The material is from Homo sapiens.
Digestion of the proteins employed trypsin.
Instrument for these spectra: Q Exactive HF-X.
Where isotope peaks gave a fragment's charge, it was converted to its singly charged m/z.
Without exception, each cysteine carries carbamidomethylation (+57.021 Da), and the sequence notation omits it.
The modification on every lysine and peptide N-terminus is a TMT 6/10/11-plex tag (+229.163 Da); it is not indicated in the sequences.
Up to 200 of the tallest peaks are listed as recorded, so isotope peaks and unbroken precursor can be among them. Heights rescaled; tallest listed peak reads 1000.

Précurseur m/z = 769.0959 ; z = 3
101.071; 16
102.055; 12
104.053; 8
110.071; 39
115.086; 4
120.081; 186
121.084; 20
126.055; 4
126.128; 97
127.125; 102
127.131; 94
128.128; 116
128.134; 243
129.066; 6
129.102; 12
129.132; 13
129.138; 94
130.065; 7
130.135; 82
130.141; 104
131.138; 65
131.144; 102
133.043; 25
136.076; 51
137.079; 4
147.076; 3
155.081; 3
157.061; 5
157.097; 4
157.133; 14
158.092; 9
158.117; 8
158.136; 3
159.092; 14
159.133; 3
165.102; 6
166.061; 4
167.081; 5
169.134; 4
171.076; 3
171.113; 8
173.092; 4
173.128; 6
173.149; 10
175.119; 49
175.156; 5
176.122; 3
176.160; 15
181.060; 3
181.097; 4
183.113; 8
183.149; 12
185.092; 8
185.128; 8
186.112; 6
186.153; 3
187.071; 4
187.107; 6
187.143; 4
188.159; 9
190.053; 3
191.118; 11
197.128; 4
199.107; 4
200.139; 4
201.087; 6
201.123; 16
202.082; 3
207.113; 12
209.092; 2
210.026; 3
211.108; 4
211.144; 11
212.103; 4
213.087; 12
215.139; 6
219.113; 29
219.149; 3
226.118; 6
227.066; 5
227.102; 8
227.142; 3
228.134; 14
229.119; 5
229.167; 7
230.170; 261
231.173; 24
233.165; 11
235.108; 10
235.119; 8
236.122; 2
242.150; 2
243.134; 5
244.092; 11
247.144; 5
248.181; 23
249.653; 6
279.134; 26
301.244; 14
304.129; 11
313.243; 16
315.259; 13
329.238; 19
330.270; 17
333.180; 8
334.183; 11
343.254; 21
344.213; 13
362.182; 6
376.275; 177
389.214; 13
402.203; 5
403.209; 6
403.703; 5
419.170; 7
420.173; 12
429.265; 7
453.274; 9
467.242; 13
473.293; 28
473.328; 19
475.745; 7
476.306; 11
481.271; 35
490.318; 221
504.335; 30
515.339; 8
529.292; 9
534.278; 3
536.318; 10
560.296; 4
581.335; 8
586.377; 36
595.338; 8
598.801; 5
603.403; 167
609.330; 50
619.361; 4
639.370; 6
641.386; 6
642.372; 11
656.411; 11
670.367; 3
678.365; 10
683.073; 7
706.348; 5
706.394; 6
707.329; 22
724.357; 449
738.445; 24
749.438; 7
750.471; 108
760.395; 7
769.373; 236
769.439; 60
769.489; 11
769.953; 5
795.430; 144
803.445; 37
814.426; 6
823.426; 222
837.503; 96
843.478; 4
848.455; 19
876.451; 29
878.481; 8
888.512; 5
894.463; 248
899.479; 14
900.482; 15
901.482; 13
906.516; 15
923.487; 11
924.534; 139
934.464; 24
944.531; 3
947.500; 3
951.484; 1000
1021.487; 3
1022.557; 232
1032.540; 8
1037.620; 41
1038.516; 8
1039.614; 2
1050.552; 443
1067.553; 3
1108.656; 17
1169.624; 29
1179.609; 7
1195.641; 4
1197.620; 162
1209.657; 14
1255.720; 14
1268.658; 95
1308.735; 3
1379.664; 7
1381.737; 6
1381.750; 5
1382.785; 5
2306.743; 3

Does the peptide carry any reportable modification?
No.

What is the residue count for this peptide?
It contains 17 residues.

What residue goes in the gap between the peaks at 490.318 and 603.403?
gap=113.085; residue=leucine or isoleucine (L/I); residue mass=113.084

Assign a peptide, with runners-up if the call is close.
NHQDVAGVFALSSFLNK, 0.99

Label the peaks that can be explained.
- 951.48: b7
- 724.36: b4
- 1050.55: b8
- 230.17: cleaved tag
- 894.46: b6
- 128.13: tag reporter
- 1022.56: a8
- 823.43: b5
- 490.32: y2
- 120.08: Imm-F
- 376.28: y1
- 603.40: y3
- 1197.62: b9
- 795.43: a5
- 924.53: y6
- 128.13: tag reporter
- 750.47: y4
- 130.14: tag reporter
- 131.14: tag reporter
- 127.13: tag reporter
- 126.13: tag reporter
- 837.50: y5
- 1268.66: b10
- 129.14: tag reporter
- 127.13: tag reporter
- 130.14: tag reporter
- 131.14: tag reporter
- 609.33: b3
- 1037.62: y7
- 110.07: Imm-H
- 586.38: y3-NH3
- 481.27: b2
- 219.11: FA internal
- 876.45: b6-H2O
- 1169.62: a9
- 473.29: y2-NH3
- 934.46: b7-NH3
- 231.17: cleaved tag 13C
- 707.33: b4-NH3
- 121.08: Imm-F 13C
- 1108.66: y8
- 101.07: Imm-Q
- 201.12: LS internal
- 906.52: y6-H2O
- 899.48: b15-H2O++
- 1255.72: y9
- 157.13: AL-CO internal
- 228.13: LN internal
- 467.24: b7-H2O++
- 129.13: tag reporter
- 344.21: b1
- 207.11: SF-CO internal
- 129.10: GV-CO internal
- 923.49: a7
- 191.12: FA-CO internal
- 244.09: QD internal
- 235.11: SF internal
- 453.27: a2
- 581.34: a3
- 183.11: LS-H2O internal
- 185.13: AL internal
- 171.11: VA internal
- 1032.54: b8-H2O
- 1179.61: b9-H2O
- 173.13: LS-CO internal
- 129.07: AG internal
- 1381.74: b11
- 403.21: b5-H2O++
- 706.35: b4-H2O
- 247.14: VF internal
- 403.70: b5-NH3++
- 619.36: y9-H2O++
- 200.14: LN-CO internal
- 157.10: GV internal
- 158.14: AL-CO internal 13C
- 219.15: VF-CO internal

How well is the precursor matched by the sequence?
Computed m/z 769.0950, giving +1.2 ppm error.

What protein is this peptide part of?
Lysophospholipase-like protein 1 (LYPLAL1, Q5VWZ2), residues 137 to 153.

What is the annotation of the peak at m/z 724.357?
m/z 724.357 is b4: the first 4 residues (NHQD), charge 1+.

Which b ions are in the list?
b1, b2, b3, b4, b5, b6, b7, b8, b9, b10 and b11.